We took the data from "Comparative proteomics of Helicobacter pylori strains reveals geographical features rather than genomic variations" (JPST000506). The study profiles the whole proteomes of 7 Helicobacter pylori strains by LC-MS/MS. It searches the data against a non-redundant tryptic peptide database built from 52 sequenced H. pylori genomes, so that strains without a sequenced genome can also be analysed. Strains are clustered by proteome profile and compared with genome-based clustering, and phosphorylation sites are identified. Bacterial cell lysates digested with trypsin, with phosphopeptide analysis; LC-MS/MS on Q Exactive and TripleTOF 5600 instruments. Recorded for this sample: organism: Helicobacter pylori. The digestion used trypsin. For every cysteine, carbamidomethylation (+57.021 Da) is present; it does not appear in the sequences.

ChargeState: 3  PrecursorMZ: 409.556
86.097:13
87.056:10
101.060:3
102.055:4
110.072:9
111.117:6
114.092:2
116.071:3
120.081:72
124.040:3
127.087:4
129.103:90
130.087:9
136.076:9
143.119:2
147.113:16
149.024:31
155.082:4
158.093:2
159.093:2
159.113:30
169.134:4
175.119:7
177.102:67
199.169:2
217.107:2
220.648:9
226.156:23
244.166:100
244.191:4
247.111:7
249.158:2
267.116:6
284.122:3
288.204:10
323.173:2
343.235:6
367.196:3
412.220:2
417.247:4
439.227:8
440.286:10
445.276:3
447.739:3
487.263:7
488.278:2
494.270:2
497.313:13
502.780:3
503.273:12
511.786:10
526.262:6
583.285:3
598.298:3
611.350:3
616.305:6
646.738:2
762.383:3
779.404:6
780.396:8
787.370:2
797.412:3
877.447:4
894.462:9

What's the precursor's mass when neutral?
1225.646 Da. Working: subtract the proton mass 1.00728 from the m/z, then multiply by 3.

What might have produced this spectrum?
GFKPGENGPVPK, probability 99%

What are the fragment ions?
y2 = 244.166 | y1-H2O = 129.103 | imm(F) = 120.081 | a2 = 177.102 | y2-H2O = 226.156 | y1 = 147.113 | y5 = 497.313 | y10-NH3 2+ = 503.273 | imm(N) = 87.056 | y10 2+ = 511.786 | y4 = 440.286 | y1-NH3 = 130.087 | y4 2+ = 220.648 | y9 = 894.462 | y9-NH3 2+ = 439.227 | y8-NH3 = 780.396 | b5 = 487.263 | b6 = 616.305 | y8-H2O = 779.404 | y3 = 343.235 | int PG-CO = 127.087 | y9-NH3 = 877.447 | imm(E) = 102.055 | int PG = 155.082 | y9 2+ = 447.739 | b6-H2O = 598.298 | y8 = 797.412 | y6 = 611.350 | int PGE = 284.122 | y10-H2O 2+ = 502.780 | int KPGE = 412.220 | y5 2+ = 249.158 | b8 = 787.370 | b3-H2O 2+ = 158.093

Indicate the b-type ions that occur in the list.
b5, b6 and b8.

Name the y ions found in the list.
y1, y2, y3, y4, y5, y6, y8, y9 and y10.

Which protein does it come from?
Outer membrane protein (HPATCC43504_00628, A0AAD1G3P7, Helicobacter pylori), residues 440 to 451 (not unique: other genes encoding it, 21).

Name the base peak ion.
That's y2 at m/z 244.166, in other words the last 2 residues (PK), charge 1+.